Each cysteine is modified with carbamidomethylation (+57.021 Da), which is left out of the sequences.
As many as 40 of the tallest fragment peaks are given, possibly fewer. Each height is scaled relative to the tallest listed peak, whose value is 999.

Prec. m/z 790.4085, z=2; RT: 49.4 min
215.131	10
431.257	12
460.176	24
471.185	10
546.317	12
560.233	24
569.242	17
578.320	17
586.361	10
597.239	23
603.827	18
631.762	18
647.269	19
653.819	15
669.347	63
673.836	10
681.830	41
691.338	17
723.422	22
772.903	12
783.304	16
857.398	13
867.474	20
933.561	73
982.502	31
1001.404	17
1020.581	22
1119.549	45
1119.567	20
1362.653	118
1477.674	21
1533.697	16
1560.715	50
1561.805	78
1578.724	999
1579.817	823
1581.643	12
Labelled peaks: y6 = 586.361, y7 = 723.422, y9 = 933.561, y10 = 1020.581, y11²⁺ = 546.317, y12²⁺ = 603.827, y13²⁺ = 669.347, b5 = 560.233, b6 = 647.269, b8 = 857.398, b4-H2O = 471.185, precursor = 1579.817
Proposed peptides:
1) EIMDASPIHVAIAGR	90%
Mods: none
Calculated monoisotopic mass: 1578.8188 Da
Error: -10.4 ppm
Intensity explained: 40%
Cleavages seen: 7 of 14
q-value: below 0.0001
Precursor neutral mass: 1578.802 Da
Order not fixed by the main ion series: E1-I2, P7-I8, V10-R15

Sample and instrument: Digestion: trypsin.